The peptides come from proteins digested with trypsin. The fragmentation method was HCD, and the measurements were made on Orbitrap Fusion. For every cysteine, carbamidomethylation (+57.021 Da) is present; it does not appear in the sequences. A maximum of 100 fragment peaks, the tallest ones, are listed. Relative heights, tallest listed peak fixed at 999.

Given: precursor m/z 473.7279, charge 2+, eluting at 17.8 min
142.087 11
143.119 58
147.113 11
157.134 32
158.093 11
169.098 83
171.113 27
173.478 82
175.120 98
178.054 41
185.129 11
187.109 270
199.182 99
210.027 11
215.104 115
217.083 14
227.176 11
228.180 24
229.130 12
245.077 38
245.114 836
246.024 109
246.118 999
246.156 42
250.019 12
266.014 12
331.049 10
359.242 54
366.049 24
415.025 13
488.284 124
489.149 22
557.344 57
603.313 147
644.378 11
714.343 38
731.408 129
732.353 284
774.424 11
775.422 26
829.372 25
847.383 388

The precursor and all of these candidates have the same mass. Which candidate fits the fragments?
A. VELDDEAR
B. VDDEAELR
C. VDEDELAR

C.

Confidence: firm, 99%
Matched peaks: {"y1-NH3": 158.093, "y1": 175.120, "a2": 187.109, "b2": 215.104, "y2-NH3": 229.130, "y2": 246.156, "y3": 359.242, "y4": 488.284, "DEDE internal": 489.149, "y5": 603.313, "y6-H2O": 714.343, "y6": 732.353, "y7-H2O": 829.372, "y7": 847.383}